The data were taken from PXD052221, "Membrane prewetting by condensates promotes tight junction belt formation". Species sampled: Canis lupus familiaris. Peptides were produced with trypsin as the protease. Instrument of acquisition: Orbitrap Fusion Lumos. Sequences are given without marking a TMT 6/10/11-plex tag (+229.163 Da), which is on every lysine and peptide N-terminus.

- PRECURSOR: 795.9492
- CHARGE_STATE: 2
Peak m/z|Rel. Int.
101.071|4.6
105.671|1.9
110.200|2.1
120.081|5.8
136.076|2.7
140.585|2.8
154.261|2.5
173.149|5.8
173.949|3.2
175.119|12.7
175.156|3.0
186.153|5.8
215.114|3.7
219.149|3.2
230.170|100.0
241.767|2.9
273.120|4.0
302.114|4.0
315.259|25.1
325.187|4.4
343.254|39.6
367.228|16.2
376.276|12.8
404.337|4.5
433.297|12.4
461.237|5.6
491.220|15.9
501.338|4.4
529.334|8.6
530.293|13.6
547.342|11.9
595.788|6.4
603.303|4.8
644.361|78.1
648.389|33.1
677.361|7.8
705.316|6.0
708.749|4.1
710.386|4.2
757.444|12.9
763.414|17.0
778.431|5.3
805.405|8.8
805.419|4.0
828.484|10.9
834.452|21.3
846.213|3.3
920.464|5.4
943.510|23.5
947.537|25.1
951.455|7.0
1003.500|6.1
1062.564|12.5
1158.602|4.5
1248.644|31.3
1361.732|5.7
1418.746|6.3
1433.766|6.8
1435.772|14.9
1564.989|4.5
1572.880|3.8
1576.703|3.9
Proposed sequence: IWDLADTNGK
How sure: near certain, 99%
Modified residues: only the fixed ones | Elemental formula: C66[13C]8H117N15[15N]2O21 | Precursor mass error: +1.2 ppm | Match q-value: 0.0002 | Taxon: Canis lupus | Precursor neutral mass: 1589.884 Da | Order not shown by the fragments: none
Peak identities: intact tag = 230.170, internal-TNG = 273.120, internal-WD = 302.114, a1+ = 315.259, b1+ = 343.254, y1+ = 376.276, y2+ = 433.297, a2+ = 501.338, b2+ = 529.334, y3+ = 547.342, b3+ = 644.361, y4+ = 648.389, b4+ = 757.444, y5+ = 763.414, b5+ = 828.484, y6+ = 834.452, b6+ = 943.510, y7+ = 947.537, y8+ = 1062.564, b8+ = 1158.602, y9+ = 1248.644